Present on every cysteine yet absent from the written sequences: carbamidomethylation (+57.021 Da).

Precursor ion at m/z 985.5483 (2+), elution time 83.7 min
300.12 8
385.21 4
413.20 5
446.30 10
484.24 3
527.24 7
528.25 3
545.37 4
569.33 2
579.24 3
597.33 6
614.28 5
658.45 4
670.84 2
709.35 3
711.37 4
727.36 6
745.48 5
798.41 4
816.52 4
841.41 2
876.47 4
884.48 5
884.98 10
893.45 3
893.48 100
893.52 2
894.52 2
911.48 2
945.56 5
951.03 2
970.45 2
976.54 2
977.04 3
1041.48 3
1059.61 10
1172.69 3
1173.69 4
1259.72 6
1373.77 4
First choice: unidentified

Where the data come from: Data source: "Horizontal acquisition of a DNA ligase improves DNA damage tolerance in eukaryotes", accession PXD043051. The sample derives from Adineta vaga. Recorded for this sample: material: whole animal soluble protein extract. Protein cleavage by trypsin. Data were collected on timsTOF Pro.